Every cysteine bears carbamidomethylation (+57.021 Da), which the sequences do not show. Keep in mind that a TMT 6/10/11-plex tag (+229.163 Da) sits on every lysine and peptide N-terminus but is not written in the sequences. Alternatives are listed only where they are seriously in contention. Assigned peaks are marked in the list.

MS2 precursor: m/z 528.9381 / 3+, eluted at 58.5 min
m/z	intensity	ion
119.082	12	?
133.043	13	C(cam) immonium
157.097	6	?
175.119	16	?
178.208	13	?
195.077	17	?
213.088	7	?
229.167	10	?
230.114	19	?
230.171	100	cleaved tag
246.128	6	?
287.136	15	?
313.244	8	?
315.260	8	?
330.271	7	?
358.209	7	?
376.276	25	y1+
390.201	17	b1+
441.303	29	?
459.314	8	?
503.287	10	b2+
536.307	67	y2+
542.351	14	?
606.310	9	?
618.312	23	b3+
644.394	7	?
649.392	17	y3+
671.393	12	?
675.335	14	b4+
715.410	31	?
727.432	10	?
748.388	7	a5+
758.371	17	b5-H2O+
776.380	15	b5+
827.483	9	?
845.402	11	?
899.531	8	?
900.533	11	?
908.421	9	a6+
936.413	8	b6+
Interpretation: CIDGTCICK, firm
Modifications: only the fixed ones | Elemental formula: C59[13C]8H115N15[15N]2O20S3 | Precursor error: +3.1 ppm | Explained intensity: 53% | Backbone bonds with an ion: 8 of 8 | From protein: Acrosin (CFI, A0ABI7ZBP8) | Organism: Felis catus | Neutral mass: 1583.792 Da | Order not fixed by the main ion series: none

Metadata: The origin of the sample is Felis catus. Enzyme used for proteolysis: trypsin. Measurements were performed with Orbitrap Fusion Lumos as the instrument.